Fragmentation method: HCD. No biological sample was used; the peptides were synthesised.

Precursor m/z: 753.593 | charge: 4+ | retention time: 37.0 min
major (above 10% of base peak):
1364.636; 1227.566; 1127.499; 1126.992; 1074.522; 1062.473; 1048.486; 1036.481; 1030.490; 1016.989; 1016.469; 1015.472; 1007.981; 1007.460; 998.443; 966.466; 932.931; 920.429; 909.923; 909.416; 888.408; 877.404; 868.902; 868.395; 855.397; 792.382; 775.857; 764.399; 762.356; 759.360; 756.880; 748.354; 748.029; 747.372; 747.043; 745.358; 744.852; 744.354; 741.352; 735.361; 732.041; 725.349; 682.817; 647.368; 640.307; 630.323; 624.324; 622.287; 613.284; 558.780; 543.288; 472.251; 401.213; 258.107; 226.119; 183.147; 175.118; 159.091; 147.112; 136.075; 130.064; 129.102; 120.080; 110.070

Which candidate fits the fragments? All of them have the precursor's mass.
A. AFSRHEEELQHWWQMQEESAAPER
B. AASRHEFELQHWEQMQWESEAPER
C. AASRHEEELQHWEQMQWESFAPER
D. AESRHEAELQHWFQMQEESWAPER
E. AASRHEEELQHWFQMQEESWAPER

The answer is AFSRHEEELQHWWQMQEESAAPER, option A. The b and y ions that match come to 18 for A, 3 for B, 3 for C, 4 for D and 4 for E.

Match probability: 0.99
Peak annotations: y1 = 175.118; y3 = 401.213; y4 = 472.251; y5 = 543.288; y6 = 630.323; y7 = 759.360; y8 = 888.408; y9 = 1016.469; b10 = 1227.566; b11 = 1364.636; b11^2 = 682.817; b12^2 = 775.857; b13^2 = 868.902; b14^2 = 932.931; b14^3 = 622.287; b15^2 = 998.443; b16^2 = 1062.473; b17^2 = 1126.992; y6-NH3 = 613.284; y7-H2O = 741.352; int(QE) = 258.107; H immonium = 110.070; F immonium = 120.080; W immonium = 159.091; b17^2 M+1 = 1127.499